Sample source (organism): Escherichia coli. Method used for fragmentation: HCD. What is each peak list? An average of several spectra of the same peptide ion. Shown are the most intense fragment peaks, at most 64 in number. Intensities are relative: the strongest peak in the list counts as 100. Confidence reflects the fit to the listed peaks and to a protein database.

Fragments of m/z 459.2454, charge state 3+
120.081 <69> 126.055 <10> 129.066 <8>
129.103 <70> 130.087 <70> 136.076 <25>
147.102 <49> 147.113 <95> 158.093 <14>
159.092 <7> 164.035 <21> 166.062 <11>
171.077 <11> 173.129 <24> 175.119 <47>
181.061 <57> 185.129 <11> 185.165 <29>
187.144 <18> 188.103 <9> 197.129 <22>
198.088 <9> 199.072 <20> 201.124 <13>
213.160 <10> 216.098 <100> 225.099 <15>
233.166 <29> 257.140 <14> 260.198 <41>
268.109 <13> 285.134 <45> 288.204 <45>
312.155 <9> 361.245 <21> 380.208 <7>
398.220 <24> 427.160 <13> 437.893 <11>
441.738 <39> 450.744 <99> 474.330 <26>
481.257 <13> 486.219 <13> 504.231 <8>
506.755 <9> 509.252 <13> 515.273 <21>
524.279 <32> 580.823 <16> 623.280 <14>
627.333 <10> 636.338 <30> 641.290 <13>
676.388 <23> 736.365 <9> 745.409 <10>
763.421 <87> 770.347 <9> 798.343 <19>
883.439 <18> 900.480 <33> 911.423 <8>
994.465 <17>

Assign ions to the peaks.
{"147.113": "y_1", "260.198": "y_2", "361.245": "y_3", "474.330": "y_4", "676.388": "y_6", "763.421": "y_7", "900.480": "y_8", "450.744": "y_8^2", "524.279": "y_9^2", "580.823": "y_10^2", "216.098": "b_2", "129.103": "y_1-H2O", "130.087": "y_1-NH3", "745.409": "y_7-H2O", "441.738": "y_8-H2O^2", "515.273": "y_9-H2O^2", "636.338": "y_11-NH3^2", "198.088": "b_2-H2O", "199.072": "b_2-NH3", "312.155": "b_3-NH3", "770.347": "b_7-NH3", "188.103": "a_2", "225.099": "int HS", "257.140": "int FH-CO", "285.134": "int FH", "398.220": "int IFH", "427.160": "int HSSD", "120.081": "immonium F"}

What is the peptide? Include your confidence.
SQIFHSSDLTIK (99%)

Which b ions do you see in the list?
b2.

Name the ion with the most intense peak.
m/z 216.098 = b_2; the first 2 residues (SQ), charge 1+.